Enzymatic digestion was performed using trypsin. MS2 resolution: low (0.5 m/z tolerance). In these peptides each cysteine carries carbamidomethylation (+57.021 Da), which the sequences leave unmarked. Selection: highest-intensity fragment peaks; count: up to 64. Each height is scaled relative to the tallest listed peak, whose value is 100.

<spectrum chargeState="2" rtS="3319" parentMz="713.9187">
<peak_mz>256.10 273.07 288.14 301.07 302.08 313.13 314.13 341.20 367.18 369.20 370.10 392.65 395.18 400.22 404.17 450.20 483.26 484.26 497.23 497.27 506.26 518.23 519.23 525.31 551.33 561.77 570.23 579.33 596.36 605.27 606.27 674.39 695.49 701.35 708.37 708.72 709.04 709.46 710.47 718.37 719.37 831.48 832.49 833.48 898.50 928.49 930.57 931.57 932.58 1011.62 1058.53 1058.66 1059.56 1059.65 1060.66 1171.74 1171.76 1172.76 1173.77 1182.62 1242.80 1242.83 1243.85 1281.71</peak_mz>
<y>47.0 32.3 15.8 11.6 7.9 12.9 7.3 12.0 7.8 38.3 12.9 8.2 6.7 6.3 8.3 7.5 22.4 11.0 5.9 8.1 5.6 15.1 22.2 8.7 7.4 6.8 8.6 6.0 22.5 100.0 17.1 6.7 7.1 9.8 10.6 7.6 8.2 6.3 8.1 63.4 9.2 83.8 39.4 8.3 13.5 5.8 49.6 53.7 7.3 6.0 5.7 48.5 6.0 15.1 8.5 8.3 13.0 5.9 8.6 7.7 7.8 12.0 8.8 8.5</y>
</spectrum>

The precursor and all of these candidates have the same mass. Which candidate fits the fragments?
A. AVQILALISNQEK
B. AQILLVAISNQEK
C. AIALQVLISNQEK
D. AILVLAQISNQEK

The answer is C, AIALQVLISNQEK. Matching the b and y ions to the spectrum gives 8 for A, 7 for B, 14 for C and 6 for D.

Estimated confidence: 0.99
Peak annotations:
404.17	y3
518.23	y4
605.27	y5
718.37	y6
831.48	y7
930.57	y8
1058.66	y9
1171.76	y10
1242.83	y11
256.10	b3
369.20	b4
497.27	b5
596.36	b6
709.46	b7
701.35	y6-NH3
579.33	b6-NH3
341.20	a4
370.10	b4+i
606.27	y5+i
719.37	y6+i
832.49	y7+i
1059.56	y9+i
1172.76	y10+i
1243.85	y11+i